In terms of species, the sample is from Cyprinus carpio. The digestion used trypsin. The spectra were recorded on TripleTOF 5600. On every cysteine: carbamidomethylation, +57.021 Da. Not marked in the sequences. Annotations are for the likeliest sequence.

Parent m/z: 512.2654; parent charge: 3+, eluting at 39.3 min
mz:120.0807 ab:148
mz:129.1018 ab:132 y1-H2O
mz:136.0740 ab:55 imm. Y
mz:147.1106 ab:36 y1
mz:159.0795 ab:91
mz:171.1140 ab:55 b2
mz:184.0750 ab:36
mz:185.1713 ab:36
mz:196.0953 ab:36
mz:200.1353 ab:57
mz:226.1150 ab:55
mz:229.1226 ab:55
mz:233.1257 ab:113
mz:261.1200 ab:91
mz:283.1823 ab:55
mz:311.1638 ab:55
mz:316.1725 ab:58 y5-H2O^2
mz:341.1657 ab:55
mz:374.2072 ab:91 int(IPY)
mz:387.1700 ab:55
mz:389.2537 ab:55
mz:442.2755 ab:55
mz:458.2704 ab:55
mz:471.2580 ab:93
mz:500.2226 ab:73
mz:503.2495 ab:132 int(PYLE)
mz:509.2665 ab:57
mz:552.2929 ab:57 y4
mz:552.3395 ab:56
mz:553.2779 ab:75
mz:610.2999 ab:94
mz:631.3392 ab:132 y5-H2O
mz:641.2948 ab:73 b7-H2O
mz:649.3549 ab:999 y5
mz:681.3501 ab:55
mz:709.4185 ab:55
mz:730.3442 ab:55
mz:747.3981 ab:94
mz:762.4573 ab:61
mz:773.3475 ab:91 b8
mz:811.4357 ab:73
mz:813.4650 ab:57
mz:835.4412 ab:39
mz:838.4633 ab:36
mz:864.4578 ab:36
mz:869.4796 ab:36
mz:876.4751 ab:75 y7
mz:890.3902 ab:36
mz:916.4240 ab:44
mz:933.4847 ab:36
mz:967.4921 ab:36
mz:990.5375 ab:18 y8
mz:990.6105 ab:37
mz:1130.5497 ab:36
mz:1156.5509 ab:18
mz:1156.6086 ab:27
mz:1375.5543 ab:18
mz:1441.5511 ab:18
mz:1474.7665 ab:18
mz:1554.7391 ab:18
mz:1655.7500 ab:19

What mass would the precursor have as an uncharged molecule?
1533.774 Da, i.e. (m/z − 1.00728) × 3.

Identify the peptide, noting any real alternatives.
VASADTNNIPYLEK 99%

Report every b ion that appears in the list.
b2 and b8.

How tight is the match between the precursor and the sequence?
That is an error of +4.5 ppm, since the calculated m/z is 512.2631.

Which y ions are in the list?
y1, y4, y5, y7 and y8.